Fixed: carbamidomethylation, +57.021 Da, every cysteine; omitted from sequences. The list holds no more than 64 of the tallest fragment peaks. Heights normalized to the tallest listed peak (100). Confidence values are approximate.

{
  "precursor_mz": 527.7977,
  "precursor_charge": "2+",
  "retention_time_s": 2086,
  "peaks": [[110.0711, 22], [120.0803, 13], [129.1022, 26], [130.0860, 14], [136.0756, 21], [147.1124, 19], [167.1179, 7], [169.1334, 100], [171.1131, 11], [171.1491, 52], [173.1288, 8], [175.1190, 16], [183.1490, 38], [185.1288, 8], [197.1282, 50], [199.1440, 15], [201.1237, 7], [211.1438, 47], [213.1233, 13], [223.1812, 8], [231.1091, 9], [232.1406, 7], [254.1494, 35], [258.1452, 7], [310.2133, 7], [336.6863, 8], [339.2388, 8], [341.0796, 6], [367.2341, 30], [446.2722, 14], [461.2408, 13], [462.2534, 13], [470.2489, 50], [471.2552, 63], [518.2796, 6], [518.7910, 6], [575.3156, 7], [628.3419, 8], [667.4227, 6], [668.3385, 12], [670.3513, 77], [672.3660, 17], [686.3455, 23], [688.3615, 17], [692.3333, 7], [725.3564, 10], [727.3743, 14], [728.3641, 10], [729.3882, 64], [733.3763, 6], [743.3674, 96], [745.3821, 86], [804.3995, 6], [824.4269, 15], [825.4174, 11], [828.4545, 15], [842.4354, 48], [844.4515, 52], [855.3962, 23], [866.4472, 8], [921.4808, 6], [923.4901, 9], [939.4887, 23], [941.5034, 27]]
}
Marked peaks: 175.1190 y1; 183.1490 a2; 211.1438 b2; 232.1406 y2; 254.1494 PVG internal; 310.2133 b3; 339.2388 a4; 367.2341 b4; 446.2722 y4; 462.2534 y9-H2O 2+; 471.2552 y9 2+; 518.7910 parent-H2O 2+; 575.3156 y5; 670.3513 y6-H2O; 688.3615 y6; 727.3743 y7-H2O; 728.3641 y7-NH3; 745.3821 y7; 844.4515 y8; 923.4901 y9-H2O; 941.5034 y9
ID: IPVGP[Oxidation]ETLGR
How sure: moderate
Neutral mass: 1053.581 Da

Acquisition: The study covers Homo sapiens and Mus musculus. Sample conditions: strain: C57BL/6; material: cerebellum; genotype: Sacs knockout; extract: whole tissue lysate (8 M urea); method: Orbitrap Exploris 480. enzyme=trypsin. Fragmented by HCD.